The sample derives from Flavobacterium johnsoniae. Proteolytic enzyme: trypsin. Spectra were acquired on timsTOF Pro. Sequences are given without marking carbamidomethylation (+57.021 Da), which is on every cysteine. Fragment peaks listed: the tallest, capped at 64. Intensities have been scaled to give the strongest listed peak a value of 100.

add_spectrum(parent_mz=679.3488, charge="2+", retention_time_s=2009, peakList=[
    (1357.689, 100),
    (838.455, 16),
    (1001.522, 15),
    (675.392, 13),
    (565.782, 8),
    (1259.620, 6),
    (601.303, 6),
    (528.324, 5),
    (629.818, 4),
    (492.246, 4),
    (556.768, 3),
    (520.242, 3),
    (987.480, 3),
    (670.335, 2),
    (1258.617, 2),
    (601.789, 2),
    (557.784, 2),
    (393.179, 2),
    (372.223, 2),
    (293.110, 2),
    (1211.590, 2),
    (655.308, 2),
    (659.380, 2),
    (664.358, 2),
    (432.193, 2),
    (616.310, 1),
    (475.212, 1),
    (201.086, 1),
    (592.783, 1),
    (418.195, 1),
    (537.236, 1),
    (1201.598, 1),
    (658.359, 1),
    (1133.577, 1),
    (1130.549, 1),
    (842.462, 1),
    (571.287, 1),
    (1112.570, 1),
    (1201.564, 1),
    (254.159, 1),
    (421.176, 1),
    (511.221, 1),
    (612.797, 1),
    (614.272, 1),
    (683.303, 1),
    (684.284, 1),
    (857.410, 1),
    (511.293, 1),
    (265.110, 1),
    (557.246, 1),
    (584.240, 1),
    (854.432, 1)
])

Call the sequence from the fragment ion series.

The 2+ precursor ion, m/z 679.3488, has neutral mass 1356.683 Da.

Take water plus a proton (19.018) as the start and read the y series from the C-terminus:
y(n) 372.223: +353.205 = a gap, left open
y(n) 528.324: +156.101 = R
y(n) 675.392: +147.068 = F
y(n) 838.455: +163.063 = Y
y(n) 1001.522: +163.067 = Y
y(n) 1130.549: +129.027 = E
y(n) 1201.598: +71.049 = A
y(n) 1258.617: +57.019 = G
Step from the final y ion to the whole peptide (MH+): 99.07 = V

Series: b; read from: N-terminus; start: a proton (1.007):
b(n) 520.242: +519.235 = a gap, left open
b(n) 683.303: +163.061 = Y
b(n) 1211.590: +528.287 = a gap, left open
Step from the final b ion to the whole peptide (MH+ - H2O): 128.09 = K

From b 1211.590, y 372.223 and the neutral mass: 225.12 = a mass that would fit P + Q

These singly charged ions give only part of the sequence: VGAEYYFR{225.12}K.

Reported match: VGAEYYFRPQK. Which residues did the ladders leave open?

Gap 225.12 -> PQ (225.111)
The peptide's calculated mass is 1356.683 Da.

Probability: 0.99
Assigned peaks: 1357.689 -> prec; 838.455 -> y6; 1001.522 -> y7; 675.392 -> y5; 565.782 -> y8(2+); 601.303 -> y9(2+); 528.324 -> y4; 629.818 -> y10(2+); 492.246 -> a5; 520.242 -> b5; 670.335 -> prec-H2O(2+); 1258.617 -> y10; 372.223 -> y3; 1211.590 -> b10; 655.308 -> a6; 592.783 -> y9-NH3(2+); 1201.598 -> y9; 658.359 -> y5-NH3; 1130.549 -> y8; 683.303 -> b6; 511.293 -> y4-NH3